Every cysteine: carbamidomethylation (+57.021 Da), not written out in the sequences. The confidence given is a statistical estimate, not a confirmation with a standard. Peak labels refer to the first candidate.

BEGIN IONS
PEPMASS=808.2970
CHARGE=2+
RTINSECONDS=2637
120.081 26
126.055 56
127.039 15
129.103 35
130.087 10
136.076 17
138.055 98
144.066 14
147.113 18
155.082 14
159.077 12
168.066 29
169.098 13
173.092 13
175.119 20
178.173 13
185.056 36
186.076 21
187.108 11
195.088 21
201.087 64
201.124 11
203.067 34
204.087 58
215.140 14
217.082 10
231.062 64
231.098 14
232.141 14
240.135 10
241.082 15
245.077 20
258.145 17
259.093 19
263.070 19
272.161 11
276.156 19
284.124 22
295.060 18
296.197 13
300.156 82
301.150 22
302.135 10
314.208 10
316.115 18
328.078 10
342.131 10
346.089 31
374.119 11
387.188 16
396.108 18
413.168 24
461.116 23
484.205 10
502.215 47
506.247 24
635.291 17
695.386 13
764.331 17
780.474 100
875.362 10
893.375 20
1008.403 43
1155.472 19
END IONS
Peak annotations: y1+ = 147.113; y2+ = 276.156; y4+ = 506.247; y5+ = 635.291; y6+ = 764.331; y7+ = 893.375; y8+ = 1008.403; y9+ = 1155.472; b2+ = 231.062; b3+ = 346.089; b4+ = 461.116; y1-H2O+ = 129.103; y1-NH3+ = 130.087; y2-H2O+ = 258.145; y3-H2O+ = 387.188; y7-H2O+ = 875.362; b3-H2O+ = 328.078; a2+ = 203.067; int(DEE) = 374.119; imm(F) = 120.081
Sequences that fit:
  DDDDFDEEETEEK (99%)
Calculated monoisotopic mass: 1614.5693 Da
Precursor error: +6.3 ppm
Cleavages seen: 10 of 12
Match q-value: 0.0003
Protein's organism: Mus musculus
Precursor neutral mass: 1614.579 Da
Cleavage: one end was not made by the enzyme
Order not shown by the fragments: T10-E11

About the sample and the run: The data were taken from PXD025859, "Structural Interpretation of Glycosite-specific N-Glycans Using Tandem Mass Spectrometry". The study develops StrucGP, an algorithm for interpreting site-specific N-glycan structures on intact glycopeptides from tandem mass spectra. Intact glycopeptides from mouse brain, Drosophila cells and a mixture of four standard glycoproteins were analysed, using different combinations of desalting and enrichment columns and exoglycosidase digestions (sialidase, fucosidase, hexosaminidase, galactosidase) to validate the structure assignments. Sample conditions: organism: Mus musculus; material: brain; treatment: sialidase. The protein sample was treated with trypsin for digestion. MS/MS on Orbitrap Fusion Lumos, fragmentation by HCD.